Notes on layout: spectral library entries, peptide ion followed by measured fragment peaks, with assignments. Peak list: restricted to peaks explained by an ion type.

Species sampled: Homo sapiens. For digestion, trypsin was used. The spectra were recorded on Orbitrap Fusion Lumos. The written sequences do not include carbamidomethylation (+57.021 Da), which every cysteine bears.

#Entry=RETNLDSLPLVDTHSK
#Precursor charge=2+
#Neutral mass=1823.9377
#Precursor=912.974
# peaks
(234.144, 283) "y2",
(239.114, 173) "int. TH",
(371.203, 327) "y3",
(472.253, 418) "y4",
(569.266, 173) "y5-H2O",
(663.346, 180) "int. PLVDTH",
(729.347, 563) "b6",
(796.401, 222) "b14++",
(816.381, 194) "b7",
(839.932, 280) "b15++",
(896.486, 395) "y8",
(903.970, 321) "parent-H2O++",
(904.459, 438) "parent-NH3++",
(904.958, 627) "parent-NH3++ M+1",
(929.468, 748) "b8",
(1139.590, 207) "b10",
(1353.698, 999) "b12",
(1436.710, 227) "b13-H2O",
(1454.743, 414) "b13"
Estimated probability: 99%